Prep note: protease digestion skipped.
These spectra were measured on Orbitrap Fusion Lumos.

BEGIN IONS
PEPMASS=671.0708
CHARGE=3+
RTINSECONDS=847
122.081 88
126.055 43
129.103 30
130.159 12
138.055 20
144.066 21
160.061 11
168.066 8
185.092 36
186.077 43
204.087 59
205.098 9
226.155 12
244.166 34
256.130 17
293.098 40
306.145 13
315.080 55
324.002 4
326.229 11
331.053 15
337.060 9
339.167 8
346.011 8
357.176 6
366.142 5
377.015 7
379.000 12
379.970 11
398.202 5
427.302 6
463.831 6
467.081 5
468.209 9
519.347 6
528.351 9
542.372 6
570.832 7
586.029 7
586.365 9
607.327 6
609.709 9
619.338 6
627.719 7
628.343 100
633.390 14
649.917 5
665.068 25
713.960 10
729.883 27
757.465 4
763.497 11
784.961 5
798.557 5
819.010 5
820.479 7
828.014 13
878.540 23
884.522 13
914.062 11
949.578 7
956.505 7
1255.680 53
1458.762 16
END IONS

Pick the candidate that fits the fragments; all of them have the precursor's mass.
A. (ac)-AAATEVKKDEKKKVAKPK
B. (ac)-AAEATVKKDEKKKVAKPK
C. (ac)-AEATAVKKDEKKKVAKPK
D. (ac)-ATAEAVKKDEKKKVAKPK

Choose A, (ac)-AAATEVKKDEKKKVAKPK. b and y ions matched: 20 for A, 16 for B, 14 for C and 14 for D.

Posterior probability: 0.99
Fragment ions:
  244.17 y2
  542.37 y5
  798.56 y7
  463.83 y8^2
  528.35 y9^2
  649.92 y11^2
  713.96 y12^2
  763.50 y13^2
  828.01 y14^2
  878.54 y15^2
  586.03 y15^3
  914.06 y16^2
  609.71 y16^3
  949.58 y17^2
  633.39 y17^3
  185.09 b2
  256.13 b3
  357.18 b4
  956.51 b9
  607.33 b11^2
  784.96 b14^2
  820.48 b15^2
  884.52 b16^2
  129.10 y1-18
  226.16 y2-18
  519.35 y9-18^2
  819.01 y14-18^2
  339.17 b4-18
  468.21 b5-18
  665.07 precursor-18^3
  427.30 internal-KKVA
  586.37 y15^3 iso1